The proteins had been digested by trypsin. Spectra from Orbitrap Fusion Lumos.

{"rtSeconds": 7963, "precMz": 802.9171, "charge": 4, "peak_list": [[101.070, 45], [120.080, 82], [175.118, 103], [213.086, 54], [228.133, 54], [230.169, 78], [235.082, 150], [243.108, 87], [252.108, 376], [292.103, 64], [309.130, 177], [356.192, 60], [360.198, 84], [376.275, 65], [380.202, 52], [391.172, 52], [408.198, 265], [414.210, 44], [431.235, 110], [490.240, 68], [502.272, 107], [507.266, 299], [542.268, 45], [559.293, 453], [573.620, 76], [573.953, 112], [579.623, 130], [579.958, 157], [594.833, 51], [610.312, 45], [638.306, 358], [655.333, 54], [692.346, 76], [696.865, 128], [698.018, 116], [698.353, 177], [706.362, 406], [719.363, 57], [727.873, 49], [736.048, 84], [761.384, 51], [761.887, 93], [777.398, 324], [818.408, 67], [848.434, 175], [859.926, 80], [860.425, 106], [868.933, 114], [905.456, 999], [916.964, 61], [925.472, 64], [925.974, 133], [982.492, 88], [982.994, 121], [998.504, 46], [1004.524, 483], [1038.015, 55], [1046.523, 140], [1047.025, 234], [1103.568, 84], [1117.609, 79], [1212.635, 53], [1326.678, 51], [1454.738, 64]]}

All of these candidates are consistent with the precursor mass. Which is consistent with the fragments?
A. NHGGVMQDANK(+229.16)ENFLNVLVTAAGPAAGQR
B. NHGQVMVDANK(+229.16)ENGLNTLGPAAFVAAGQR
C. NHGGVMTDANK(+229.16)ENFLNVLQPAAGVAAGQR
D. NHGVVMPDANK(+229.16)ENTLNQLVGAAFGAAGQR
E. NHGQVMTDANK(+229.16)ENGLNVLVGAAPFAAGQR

It's D: NHGVVMPDANK(+229.16)ENTLNQLVGAAFGAAGQR. Matches (b and y ions) = 7 for A, 6 for B, 6 for C, 26 for D and 6 for E.

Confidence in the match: near certain, 99%
Peaks accounted for: y10+ 905.456, y11+ 1004.524, y6+ 559.293, y7+ 706.362, b2+ 252.108, b6+ 638.306, y8+ 777.398, b5+ 507.266, b4+ 408.198, b17++ M+1 1047.025, b3+ 309.130, b17+++ M+1 698.353, y9+ 848.434, b14+++ M+1 579.958, b2-NH3+ 235.082, b17++ 1046.523, b15++ M+1 925.974, b14+++ 579.623, b11++ 696.865, b16++ M+1 982.994, b17+++ 698.018, b14++ 868.933, y4+ 431.235, y5+ 502.272, b14-NH3++ 860.425, y1+ 175.118, b12++ M+1 761.887, b16++ 982.492, internal NQ 243.108, y3+ 360.198, Imm-F 120.080, b14-H2O++ 859.926, y12+ 1117.609, tag ion 230.169, b5-NH3+ 490.240, b13++ 818.408, b3-NH3+ 292.103, b15++ 925.472, b15-NH3++ 916.964, internal LNQ 356.192, b17-NH3++ 1038.015, b16+++ 655.333, internal LN 228.133, internal PD 213.086, b4-NH3+ 391.172, a4+ 380.202, b12++ 761.384, y6-NH3+ 542.268, a6+ 610.312, Imm-Q 101.070, y4-NH3+ 414.210